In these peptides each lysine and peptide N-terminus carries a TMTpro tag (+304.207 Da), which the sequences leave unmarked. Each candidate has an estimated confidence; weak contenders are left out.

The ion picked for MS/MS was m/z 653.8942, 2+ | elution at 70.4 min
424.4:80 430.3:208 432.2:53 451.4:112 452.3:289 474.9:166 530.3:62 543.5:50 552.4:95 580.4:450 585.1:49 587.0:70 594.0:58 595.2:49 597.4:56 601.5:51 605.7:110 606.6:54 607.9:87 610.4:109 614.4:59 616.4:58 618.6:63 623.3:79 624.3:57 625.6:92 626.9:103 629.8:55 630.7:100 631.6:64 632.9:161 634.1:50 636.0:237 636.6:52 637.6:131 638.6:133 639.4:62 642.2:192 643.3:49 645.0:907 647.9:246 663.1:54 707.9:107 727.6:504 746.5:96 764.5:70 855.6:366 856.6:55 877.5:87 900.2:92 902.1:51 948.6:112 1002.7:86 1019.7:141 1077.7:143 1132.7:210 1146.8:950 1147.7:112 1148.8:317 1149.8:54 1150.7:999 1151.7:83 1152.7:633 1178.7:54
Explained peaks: [(430.3, "y4"), (543.5, "y5 +L"), (727.6, "y7 +PS"), (855.6, "y8 +Q"), (452.3, "b1 +F"), (580.4, "b2 +Q"), (764.5, "b4 +PS"), (877.5, "b5 +L"), (948.6, "b6 +A"), (1019.7, "b7 +A"), (1132.7, "b8 +I"), (746.5, "b4-H2O"), (1002.7, "b7-NH3"), (424.4, "a1"), (552.4, "a2"), (645.0, "parent-H2O++"), (856.6, "y8 isotope")]
Peptide: FQPSLAAIR
Probability: 99%
Elemental formula: C54[13C]7H100N14[15N]2O15
Intensity explained: 36%
From protein: GH22266p (Dmel\CG13907, Q9W0L6)
Position in protein: 434-442
Stretches of unproven order: P3-S4

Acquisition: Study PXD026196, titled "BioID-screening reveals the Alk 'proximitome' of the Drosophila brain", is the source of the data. The sample material stems from Drosophila melanogaster. Sample details: material: larval brain; extract: streptavidin pull-down of biotinylated proteins. Peptides were generated by digestion with trypsin. Fragmentation by CID; spectra measured on Orbitrap Fusion Lumos. Fragment m/z values are accurate only to about 0.5.